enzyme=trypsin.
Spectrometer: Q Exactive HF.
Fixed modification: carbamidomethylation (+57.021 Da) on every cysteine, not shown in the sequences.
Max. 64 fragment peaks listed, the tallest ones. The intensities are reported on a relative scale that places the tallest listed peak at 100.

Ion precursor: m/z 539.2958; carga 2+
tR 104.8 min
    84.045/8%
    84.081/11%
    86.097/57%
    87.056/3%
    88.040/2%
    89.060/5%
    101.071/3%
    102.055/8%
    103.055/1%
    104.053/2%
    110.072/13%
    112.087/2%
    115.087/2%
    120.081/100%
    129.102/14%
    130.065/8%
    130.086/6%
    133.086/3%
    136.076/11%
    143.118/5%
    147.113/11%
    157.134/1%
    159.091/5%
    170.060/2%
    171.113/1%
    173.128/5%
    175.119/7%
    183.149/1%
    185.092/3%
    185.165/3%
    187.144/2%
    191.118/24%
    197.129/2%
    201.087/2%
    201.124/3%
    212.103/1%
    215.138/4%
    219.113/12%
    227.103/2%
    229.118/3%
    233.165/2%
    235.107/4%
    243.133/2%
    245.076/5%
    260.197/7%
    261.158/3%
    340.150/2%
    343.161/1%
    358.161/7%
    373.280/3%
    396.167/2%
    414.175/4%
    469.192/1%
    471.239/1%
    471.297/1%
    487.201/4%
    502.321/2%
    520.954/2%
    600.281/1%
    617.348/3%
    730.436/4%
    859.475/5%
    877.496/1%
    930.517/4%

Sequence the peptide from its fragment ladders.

A neutral mass of 1076.577 Da follows from the precursor at m/z 539.2958 with charge 2+.

Reading the y ions from the C-terminus, with water plus a proton (19.018) as the start:
y1 147.113: +128.095 = K
y2 260.197: +113.084 = L/I
y3 373.280: +113.083 = L/I
y4 502.321: +129.041 = E
y5 617.348: +115.027 = D
y6 730.436: +113.088 = L/I
y7 859.475: +129.039 = E
y8 930.517: +71.042 = A
Between the last y ion and the whole peptide (MH+): 147.07 = F

For the matched peptide, FAELDEILK, the calculated mass is 1076.575 Da. These steps cannot tell L from I.

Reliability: 99%
Identified fragments:
147.11: y(1)
260.20: y(2)
373.28: y(3)
502.32: y(4)
617.35: y(5)
730.44: y(6)
859.48: y(7)
930.52: y(8)
219.11: b(2)
129.10: y(1)-18
130.09: y(1)-17
191.12: a(2)
201.09: internal AE
201.12: internal LD-28
215.14: internal EL-28
229.12: internal LD
243.13: internal EL
245.08: internal DE
340.15: internal ELD-18
358.16: internal ELD
487.20: internal ELDE
84.05: immonium E-18
84.08: immonium K-17
86.10: immonium L/I
88.04: immonium D
102.06: immonium E
120.08: immonium F